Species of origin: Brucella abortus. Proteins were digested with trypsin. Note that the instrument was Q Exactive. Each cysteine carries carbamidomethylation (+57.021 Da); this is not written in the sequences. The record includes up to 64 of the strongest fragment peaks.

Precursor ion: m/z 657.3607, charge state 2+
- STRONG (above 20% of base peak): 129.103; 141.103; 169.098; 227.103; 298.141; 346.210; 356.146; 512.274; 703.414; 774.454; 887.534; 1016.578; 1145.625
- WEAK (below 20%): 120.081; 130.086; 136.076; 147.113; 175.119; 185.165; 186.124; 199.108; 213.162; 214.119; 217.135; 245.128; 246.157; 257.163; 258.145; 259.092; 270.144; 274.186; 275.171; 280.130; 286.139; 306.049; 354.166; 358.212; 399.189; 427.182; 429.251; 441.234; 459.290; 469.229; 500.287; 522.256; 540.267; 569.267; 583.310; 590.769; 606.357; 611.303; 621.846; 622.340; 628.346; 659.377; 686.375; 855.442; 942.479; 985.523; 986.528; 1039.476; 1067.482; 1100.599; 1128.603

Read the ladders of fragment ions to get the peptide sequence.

Precursor m/z = 657.3607, charge = 2+, neutral mass = 1312.707 Da.

y ladder, read from the C-terminal end, beginning with water plus a proton (19.018):
y1 147.113: +128.095 = K
y2 275.171: +128.058 = Q
y3 346.210: +71.039 = A
y4 459.290: +113.080 = L/I
y5 606.357: +147.067 = F
y6 703.414: +97.057 = P
y7 774.454: +71.040 = A
y8 887.534: +113.080 = L/I
y9 1016.578: +129.044 = E
y10 1145.625: +129.047 = E
Whole peptide (MH+) minus the last y ion: 168.09 = possibly A + P (order not shown)

In the b series, reading runs from the N-terminus and begins at a proton (1.007):
b2 169.098: +168.091 = possibly A + P (order not shown)
b3 298.141: +129.043 = E
b4 427.182: +129.041 = E
b5 540.267: +113.085 = L/I
b6 611.303: +71.036 = A

That gives [gap 168.091]EELAPFLAQK; these steps do not settle the rest. Read L as L or I.

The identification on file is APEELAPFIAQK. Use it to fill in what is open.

Gap 168.091 -> AP (168.090)
The peptide's calculated mass is 1312.703 Da.

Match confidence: high
Fragment annotation: 120.081 (immonium F) | 129.103 (y1-H2O) | 130.086 (y1-NH3) | 141.103 (a2) | 147.113 (y1) | 169.098 (b2) | 199.108 (internal PE-CO) | 217.135 (internal PF-CO) | 227.103 (internal PE) | 245.128 (internal PF) | 257.163 (y2-H2O) | 258.145 (y2-NH3) | 259.092 (internal EE) | 270.144 (a3) | 275.171 (y2) | 280.130 (b3-H2O) | 298.141 (b3) | 346.210 (y3) | 356.146 (internal PEE) | 358.212 (internal PFI) | 399.189 (a4) | 427.182 (b4) | 429.251 (internal LAPF) | 459.290 (y4) | 469.229 (internal PEEL) | 500.287 (y9-NH3^2) | 512.274 (a5) | 522.256 (b5-H2O) | 540.267 (b5) | 583.310 (a6) | 606.357 (y5) | 611.303 (b6) | 621.846 (y11^2) | 703.414 (y6) | 774.454 (y7) | 887.534 (y8) | 1016.578 (y9) | 1128.603 (y10-NH3) | 1145.625 (y10)